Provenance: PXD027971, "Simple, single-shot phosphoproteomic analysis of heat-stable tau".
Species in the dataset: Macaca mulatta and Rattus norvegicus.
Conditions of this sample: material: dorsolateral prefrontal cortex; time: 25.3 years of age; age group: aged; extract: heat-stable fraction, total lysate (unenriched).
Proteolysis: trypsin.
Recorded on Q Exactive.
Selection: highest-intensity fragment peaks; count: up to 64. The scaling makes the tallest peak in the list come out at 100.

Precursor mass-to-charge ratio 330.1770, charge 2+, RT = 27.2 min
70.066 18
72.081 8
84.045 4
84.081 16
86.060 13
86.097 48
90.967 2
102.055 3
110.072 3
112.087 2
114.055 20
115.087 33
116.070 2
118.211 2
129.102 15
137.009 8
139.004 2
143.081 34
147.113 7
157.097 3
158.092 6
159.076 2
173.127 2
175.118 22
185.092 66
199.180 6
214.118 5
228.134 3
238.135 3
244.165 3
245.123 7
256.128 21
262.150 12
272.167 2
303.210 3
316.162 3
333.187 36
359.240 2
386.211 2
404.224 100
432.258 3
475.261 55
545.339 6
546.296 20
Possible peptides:
- (+42.01)-AAAAASR [0.99]
Mods: acetylation on the N-terminus
Calculated monoisotopic mass: 658.3398 Da
Error: -0.6 ppm
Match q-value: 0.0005
Measured neutral mass: 658.339 Da
Order taken from the database: none
What each peak is: {"175.12": "y1", "262.15": "y2", "333.19": "y3", "404.22": "y4", "475.26": "y5", "238.14": "y5++", "546.30": "y6", "114.06": "b1", "185.09": "b2", "256.13": "b3", "158.09": "y1-NH3", "245.12": "y2-NH3", "316.16": "y3-NH3", "386.21": "y4-H2O", "86.06": "a1", "157.10": "a2", "228.13": "a3", "115.09": "internal AA-CO", "143.08": "internal AA", "159.08": "internal AS", "214.12": "internal AAA", "112.09": "imm(R-NH3)"}